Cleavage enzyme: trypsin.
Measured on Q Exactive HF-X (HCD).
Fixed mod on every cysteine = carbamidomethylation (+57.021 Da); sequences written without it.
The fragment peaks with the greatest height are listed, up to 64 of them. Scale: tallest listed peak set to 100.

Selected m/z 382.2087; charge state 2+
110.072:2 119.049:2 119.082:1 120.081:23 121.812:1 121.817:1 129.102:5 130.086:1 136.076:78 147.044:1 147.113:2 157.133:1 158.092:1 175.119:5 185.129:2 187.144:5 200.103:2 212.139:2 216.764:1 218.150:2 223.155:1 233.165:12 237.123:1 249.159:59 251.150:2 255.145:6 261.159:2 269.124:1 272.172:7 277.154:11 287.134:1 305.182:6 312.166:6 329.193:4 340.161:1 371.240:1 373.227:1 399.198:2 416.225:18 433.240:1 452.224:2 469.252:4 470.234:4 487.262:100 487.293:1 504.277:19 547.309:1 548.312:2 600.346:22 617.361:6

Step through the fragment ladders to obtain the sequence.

Precursor at m/z 382.2087 and 2+, hence neutral mass 762.403 Da.

From a start of water plus a proton (19.018), the y ions read from the C-terminal end:
y1 175.119: +156.101 = R
y2 272.172: +97.053 = P
y3 329.193: +57.021 = G
y4 416.225: +87.032 = S
y5 487.262: +71.037 = A
y6 600.346: +113.084 = L/I
The whole peptide (MH+) lies 163.06 above the last y ion, matching Y

Match = YLASGPR, mass (calc.) = 762.402 Da. The masses do not tell L from I, so that choice is not read from the ladders.

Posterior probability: 0.99
Peaks accounted for:
imm Y	136.08
int. LA-CO	157.13
y1-NH3	158.09
y1	175.12
int. LA	185.13
y4-NH3^2+	200.10
a2	249.16
y2-NH3	255.15
y2	272.17
b2	277.15
y3-NH3	312.17
y3	329.19
y4-NH3	399.20
y4	416.23
y5-H2O	469.25
y5-NH3	470.23
y5	487.26
y6	600.35